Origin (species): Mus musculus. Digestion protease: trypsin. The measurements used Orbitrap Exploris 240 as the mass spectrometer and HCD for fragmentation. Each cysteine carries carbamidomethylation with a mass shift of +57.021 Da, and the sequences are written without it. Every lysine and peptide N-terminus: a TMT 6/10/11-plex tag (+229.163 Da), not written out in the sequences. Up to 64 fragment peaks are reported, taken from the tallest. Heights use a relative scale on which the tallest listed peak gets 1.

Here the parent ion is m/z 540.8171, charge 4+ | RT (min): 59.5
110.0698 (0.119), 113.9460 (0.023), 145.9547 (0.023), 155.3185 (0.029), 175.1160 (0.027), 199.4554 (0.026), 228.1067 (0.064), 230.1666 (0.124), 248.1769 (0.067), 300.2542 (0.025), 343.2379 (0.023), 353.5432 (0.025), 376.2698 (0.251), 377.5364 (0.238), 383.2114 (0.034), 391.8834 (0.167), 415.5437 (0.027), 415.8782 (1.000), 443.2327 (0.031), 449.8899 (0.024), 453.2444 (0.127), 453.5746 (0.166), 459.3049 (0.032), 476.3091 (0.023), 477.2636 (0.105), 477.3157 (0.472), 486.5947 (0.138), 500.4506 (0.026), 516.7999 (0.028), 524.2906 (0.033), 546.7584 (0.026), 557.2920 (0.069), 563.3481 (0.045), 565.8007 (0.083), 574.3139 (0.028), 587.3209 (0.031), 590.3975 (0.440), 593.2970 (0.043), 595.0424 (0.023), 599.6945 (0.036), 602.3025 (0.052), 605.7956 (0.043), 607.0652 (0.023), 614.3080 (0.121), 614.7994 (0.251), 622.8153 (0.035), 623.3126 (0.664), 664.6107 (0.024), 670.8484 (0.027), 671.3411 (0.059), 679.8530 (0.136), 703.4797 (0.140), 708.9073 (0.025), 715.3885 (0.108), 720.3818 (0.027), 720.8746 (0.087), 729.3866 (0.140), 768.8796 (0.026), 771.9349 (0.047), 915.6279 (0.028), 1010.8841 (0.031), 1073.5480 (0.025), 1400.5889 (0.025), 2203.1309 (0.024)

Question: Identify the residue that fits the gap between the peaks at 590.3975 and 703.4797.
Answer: Gap: 113.0822 | Match: leucine or isoleucine (L/I) | Residue mass: 113.0841

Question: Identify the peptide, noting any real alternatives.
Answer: SASRDRLDDIVILTK [high]

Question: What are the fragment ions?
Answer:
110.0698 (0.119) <unknown>, 113.9460 (0.023) <unknown>, 145.9547 (0.023) <unknown>, 155.3185 (0.029) <unknown>, 175.1160 (0.027) <unknown>, 199.4554 (0.026) <unknown>, 228.1067 (0.064) <unknown>, 230.1666 (0.124) <tag ion>, 248.1769 (0.067) <unknown>, 300.2542 (0.025) <unknown>, 343.2379 (0.023) <y4-H2O^2+>, 353.5432 (0.025) <unknown>, 376.2698 (0.251) <y1>, 377.5364 (0.238) <b8^3+>, 383.2114 (0.034) <unknown>, 391.8834 (0.167) <unknown>, 415.5437 (0.027) <unknown>, 415.8782 (1.000) <b9^3+>, 443.2327 (0.031) <b6-NH3^2+>, 449.8899 (0.024) <unknown>, 453.2444 (0.127) <unknown>, 453.5746 (0.166) <b10^3+>, 459.3049 (0.032) <y2-H2O>, 476.3091 (0.023) <unknown>, 477.2636 (0.105) <unknown>, 477.3157 (0.472) <y2>, 486.5947 (0.138) <b11^3+>, 500.4506 (0.026) <unknown>, 516.7999 (0.028) <unknown>, 524.2906 (0.033) <b12^3+>, 546.7584 (0.026) <unknown>, 557.2920 (0.069) <b8-NH3^2+>, 563.3481 (0.045) <unknown>, 565.8007 (0.083) <b8^2+>, 574.3139 (0.028) <unknown>, 587.3209 (0.031) <unknown>, 590.3975 (0.440) <y3>, 593.2970 (0.043) <unknown>, 595.0424 (0.023) <unknown>, 599.6945 (0.036) <unknown>, 602.3025 (0.052) <unknown>, 605.7956 (0.043) <unknown>, 607.0652 (0.023) <unknown>, 614.3080 (0.121) <b9-H2O^2+>, 614.7994 (0.251) <b9-NH3^2+>, 622.8153 (0.035) <unknown>, 623.3126 (0.664) <b9^2+>, 664.6107 (0.024) <unknown>, 670.8484 (0.027) <b10-H2O^2+>, 671.3411 (0.059) <b10-NH3^2+>, 679.8530 (0.136) <b10^2+>, 703.4797 (0.140) <y4>, 708.9073 (0.025) <unknown>, 715.3885 (0.108) <unknown>, 720.3818 (0.027) <b11-H2O^2+>, 720.8746 (0.087) <b11-NH3^2+>, 729.3866 (0.140) <b11^2+>, 768.8796 (0.026) <unknown>, 771.9349 (0.047) <unknown>, 915.6279 (0.028) <y6>, 1010.8841 (0.031) <unknown>, 1073.5480 (0.025) <unknown>, 1400.5889 (0.025) <unknown>, 2203.1309 (0.024) <unknown>